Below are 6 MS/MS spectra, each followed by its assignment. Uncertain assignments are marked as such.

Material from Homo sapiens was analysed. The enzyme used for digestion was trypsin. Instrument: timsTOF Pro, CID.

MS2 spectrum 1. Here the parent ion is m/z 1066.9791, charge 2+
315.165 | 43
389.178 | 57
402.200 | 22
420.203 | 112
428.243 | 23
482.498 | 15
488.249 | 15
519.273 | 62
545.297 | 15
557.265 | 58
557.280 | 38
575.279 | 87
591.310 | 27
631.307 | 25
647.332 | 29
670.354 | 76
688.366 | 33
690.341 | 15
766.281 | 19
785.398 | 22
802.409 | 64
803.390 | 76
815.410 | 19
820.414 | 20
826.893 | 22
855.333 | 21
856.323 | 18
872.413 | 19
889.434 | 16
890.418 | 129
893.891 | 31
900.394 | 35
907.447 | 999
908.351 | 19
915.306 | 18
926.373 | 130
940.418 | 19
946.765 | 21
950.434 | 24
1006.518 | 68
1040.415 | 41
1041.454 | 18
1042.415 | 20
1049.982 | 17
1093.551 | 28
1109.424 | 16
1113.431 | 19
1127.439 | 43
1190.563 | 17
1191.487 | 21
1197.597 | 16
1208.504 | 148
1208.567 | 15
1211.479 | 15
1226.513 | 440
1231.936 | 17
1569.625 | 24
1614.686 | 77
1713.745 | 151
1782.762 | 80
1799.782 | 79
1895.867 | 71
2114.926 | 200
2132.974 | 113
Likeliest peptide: SISASSARFVSSGS[Dehydrated]GGGYGGGM[Oxidation]R, very low or SISASSARFVSS[Dehydrated]GSGGGYGGGM[Oxidation]R, very low
Labelled peaks, taking the likeliest candidate: 889.43 is b9-H2O, 890.42 is b9-NH3, 907.45 is b9, 1006.52 is b10, 1040.42 is y12, 1093.55 is b11, 1109.42 is y13-H2O, 1127.44 is y13, 1208.50 is y14-H2O, 1226.51 is y14

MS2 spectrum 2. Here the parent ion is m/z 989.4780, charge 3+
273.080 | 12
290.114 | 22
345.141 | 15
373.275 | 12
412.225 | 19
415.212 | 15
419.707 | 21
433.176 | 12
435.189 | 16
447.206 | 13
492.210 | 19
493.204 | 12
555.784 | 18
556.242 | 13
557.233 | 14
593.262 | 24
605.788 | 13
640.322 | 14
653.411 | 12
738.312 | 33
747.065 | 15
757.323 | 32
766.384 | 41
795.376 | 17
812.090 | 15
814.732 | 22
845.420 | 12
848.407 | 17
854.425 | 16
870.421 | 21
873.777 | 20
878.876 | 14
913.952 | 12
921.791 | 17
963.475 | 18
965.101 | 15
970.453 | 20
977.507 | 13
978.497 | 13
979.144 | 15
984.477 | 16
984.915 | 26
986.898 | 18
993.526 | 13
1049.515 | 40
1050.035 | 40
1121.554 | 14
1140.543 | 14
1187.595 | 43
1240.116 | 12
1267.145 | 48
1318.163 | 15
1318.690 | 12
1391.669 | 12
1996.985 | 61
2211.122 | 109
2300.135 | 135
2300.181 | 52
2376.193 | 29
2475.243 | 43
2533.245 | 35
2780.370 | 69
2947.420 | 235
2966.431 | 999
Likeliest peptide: GEFTGTYITAVTATSNEIKESPLHGTQN, high
Labelled peaks: 345.14 is y3-NH3, 435.19 is b4, 492.21 is b5, 555.78 is y10++, 556.24 is y5, 593.26 is b6, 738.31 is b7-H2O, 766.38 is y7, 854.43 is y16-H2O++, 913.95 is y17++, 963.48 is y18++, 970.45 is b9, 984.48 is b19-NH3++, 1049.52 is y20++, 1140.54 is b11, 1187.60 is y22++, 1996.99 is y19, 2211.12 is y21, 2475.24 is y23, 2780.37 is y26, 2966.43 is prec

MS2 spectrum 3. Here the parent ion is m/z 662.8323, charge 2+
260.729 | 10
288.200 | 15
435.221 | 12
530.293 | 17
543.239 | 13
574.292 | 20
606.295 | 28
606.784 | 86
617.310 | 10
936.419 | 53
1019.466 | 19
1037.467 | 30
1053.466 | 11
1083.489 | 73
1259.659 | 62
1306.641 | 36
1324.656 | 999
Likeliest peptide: IKFEM[Oxidation]EQN[Deamidated]LR, moderate or IKFEM[Oxidation]EQ[Deamidated]NLR, very low
Labelled peaks, taking the likeliest candidate: 288.20 is y2, 574.29 is y9-CH4SO++, 606.30 is y9++, 936.42 is y7, 1019.47 is b8-H2O, 1037.47 is b8, 1083.49 is y8

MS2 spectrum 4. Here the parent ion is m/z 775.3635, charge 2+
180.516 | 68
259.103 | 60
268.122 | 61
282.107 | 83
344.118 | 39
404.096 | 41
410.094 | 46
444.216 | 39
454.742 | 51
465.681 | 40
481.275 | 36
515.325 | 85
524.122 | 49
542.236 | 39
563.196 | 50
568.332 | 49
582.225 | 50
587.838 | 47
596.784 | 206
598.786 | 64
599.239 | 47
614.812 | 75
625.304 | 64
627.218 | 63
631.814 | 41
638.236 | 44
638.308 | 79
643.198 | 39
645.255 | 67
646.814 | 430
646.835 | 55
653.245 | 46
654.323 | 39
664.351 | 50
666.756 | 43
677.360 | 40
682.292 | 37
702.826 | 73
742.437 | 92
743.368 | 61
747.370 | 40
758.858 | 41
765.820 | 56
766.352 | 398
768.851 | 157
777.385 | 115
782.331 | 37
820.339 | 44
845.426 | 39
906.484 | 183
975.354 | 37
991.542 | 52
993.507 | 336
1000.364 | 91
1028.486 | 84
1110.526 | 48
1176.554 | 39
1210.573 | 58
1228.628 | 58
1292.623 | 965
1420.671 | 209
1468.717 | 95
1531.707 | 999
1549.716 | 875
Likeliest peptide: QEPSDSPM[Oxidation]FIINR, very low
Labelled peaks: 515.33 is y4, 614.81 is y11-CH4SO++, 627.22 is b6-NH3, 638.31 is y11-NH3++, 646.81 is y11++, 702.83 is y12-NH3++, 743.37 is prec-CH4SO++, 766.35 is prec-H2O++, 906.48 is y7, 993.51 is y8, 1228.63 is y11-CH4SO, 1292.62 is y11, 1549.72 is prec

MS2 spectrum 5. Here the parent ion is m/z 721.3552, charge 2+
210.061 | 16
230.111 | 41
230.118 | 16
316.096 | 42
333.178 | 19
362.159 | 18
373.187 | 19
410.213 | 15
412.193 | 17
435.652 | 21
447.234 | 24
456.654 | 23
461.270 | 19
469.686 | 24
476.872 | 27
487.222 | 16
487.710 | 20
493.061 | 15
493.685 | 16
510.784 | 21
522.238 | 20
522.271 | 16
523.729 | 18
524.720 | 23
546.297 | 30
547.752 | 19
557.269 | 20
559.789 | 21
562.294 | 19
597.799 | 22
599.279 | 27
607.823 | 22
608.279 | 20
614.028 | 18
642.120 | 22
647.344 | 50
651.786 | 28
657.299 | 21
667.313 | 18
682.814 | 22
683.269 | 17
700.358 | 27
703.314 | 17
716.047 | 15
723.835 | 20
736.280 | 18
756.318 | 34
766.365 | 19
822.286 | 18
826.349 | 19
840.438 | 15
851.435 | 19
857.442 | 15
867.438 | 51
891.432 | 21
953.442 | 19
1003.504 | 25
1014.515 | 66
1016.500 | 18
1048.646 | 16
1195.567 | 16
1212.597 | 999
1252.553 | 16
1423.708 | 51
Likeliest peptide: none found

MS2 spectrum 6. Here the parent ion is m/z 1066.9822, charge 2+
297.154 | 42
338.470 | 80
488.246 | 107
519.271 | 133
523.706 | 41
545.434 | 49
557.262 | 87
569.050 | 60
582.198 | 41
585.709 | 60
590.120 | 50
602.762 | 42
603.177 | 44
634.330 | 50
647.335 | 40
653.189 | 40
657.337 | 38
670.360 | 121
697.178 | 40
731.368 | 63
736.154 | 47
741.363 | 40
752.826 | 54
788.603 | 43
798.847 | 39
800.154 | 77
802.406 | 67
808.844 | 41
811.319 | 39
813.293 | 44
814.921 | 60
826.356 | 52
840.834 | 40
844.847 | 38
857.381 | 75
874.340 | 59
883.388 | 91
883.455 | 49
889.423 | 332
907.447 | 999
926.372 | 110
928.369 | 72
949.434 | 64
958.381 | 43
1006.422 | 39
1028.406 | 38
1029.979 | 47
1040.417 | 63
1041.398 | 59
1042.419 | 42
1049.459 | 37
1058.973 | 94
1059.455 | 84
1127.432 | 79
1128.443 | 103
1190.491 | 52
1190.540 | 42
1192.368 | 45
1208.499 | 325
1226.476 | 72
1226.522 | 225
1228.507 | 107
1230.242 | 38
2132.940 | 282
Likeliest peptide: none found